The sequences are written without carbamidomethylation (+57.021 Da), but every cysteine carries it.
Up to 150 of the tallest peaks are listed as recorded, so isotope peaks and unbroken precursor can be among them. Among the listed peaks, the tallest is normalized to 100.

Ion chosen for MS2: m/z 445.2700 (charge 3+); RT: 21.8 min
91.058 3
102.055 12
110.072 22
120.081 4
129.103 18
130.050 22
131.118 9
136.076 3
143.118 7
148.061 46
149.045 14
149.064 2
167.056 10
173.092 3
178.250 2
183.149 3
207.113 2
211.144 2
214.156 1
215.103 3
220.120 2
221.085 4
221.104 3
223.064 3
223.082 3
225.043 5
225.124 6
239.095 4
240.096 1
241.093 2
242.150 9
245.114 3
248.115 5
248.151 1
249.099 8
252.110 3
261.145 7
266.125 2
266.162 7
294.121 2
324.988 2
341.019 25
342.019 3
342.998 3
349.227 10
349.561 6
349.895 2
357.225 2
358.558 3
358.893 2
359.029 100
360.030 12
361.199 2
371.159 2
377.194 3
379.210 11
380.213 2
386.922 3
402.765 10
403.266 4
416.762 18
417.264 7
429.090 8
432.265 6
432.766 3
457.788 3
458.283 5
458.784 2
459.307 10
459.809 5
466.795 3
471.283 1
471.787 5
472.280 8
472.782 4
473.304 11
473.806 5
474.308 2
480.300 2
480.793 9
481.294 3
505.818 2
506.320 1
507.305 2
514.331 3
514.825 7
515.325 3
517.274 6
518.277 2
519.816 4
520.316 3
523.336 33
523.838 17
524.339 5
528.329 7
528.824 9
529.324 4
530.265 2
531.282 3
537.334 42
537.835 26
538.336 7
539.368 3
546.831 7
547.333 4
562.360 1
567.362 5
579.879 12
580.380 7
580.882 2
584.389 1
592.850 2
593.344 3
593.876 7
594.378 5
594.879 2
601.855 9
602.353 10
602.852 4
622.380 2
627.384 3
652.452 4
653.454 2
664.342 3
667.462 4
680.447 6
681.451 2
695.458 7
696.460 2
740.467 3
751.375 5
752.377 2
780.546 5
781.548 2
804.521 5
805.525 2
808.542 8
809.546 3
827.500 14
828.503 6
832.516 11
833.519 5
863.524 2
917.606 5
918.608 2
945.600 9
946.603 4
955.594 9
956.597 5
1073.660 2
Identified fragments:
148.061: y1
261.145: y2
471.283: y4
627.384: y5
740.467: y6
827.500: y7
955.594: y8
546.831: y9 2+
242.150: b2
379.210: b3
507.305: b4
863.524: b7
432.265: b7 2+
480.793: b8 2+
1073.660: b9
537.334: b9 2+
593.876: b10 2+
130.050: y1-H2O
601.855: y10-H2O 2+
602.353: y10-NH3 2+
225.124: b2-NH3
361.199: b3-H2O
471.787: b8-H2O 2+
472.280: b8-NH3 2+
528.329: b9-H2O 2+
528.824: b9-NH3 2+
214.156: a2
357.225: int. SIR
102.055: Imm-E
110.072: Imm-H
149.064: y1 iso1
380.213: b3 iso1
432.766: b7 2+ iso1
472.782: b8-NH3 2+ iso1
481.294: b8 2+ iso1
529.324: b9-NH3 2+ iso1
537.835: b9 2+ iso1
538.336: b9 2+ iso2
547.333: y9 2+ iso1
594.378: b10 2+ iso1
594.879: b10 2+ iso2
602.852: y10-NH3 2+ iso1
828.503: y7 iso1
956.597: y8 iso1
Peptide: IQHKSIRPLLE
How sure: 99%
Modified residues: none | Chemical formula: C60H104N18O16 | Theoretical neutral mass: 1332.7878 Da | Bonds covered: 9 of 10 | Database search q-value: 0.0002 | Protein match: ATP-dependent RNA helicase DDX18 (DDX18, Q9NVP1) | Precursor neutral mass: 1332.788 Da | Order not shown by the fragments: I1-Q2

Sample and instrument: This one is from Homo sapiens. Experimental condition: material: cell lysate affinity pull-down; extract: anti-HA pull-down. Digested with Glu-C. The spectra come from Orbitrap Fusion Lumos, and fragmentation was by HCD.